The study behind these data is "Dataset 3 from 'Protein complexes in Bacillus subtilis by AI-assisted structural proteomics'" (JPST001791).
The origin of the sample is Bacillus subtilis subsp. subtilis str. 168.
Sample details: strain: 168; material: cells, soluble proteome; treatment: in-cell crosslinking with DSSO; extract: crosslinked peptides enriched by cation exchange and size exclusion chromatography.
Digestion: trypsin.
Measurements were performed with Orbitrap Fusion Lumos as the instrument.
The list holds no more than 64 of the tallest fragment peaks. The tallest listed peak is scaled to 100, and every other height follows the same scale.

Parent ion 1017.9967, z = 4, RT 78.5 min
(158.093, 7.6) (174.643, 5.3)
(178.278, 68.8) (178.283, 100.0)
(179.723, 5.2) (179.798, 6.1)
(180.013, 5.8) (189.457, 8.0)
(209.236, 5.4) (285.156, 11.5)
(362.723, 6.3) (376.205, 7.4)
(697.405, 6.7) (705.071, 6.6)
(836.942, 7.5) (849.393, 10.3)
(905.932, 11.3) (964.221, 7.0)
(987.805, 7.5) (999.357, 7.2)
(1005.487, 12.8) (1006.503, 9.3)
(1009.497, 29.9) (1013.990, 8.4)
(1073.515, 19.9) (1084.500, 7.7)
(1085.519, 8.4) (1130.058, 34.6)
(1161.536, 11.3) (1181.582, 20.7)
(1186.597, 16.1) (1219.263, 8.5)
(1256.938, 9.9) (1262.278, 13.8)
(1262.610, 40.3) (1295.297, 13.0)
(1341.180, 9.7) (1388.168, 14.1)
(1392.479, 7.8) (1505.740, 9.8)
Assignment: NAVENGEFVVHVSDEAIIEDINETAASLRPDESELTR (90%)
Mods: none
Chemical formula: C172H274N48O66
Calculated monoisotopic mass: 4067.9560 Da
Precursor error: +0.4 ppm
Intensity explained: 35%
Bond coverage: 9 of 36
Protein: Uncharacterized protein YwrF (ywrF, O05220)
Position in protein: 74-110
Organism: Bacillus subtilis
Order taken from the database: N1-A2, N5-V10, H11-A16, E19-D20, I21-P30, D31-R37
Assigned peaks: 158.093 (a_2); 285.156 (b_3); 849.393 (y_7); 905.932 (b_17++); 1073.515 (y_19++); 1084.500 (b_20++); 1085.519 (y_9-NH3); 1130.058 (y_20++); 1186.597 (y_21++); 1219.263 (y_33+++); 1262.278 (y_34+++); 1262.610 (y_34+++ isotope); 1295.297 (y_35+++); 1505.740 (y_27++)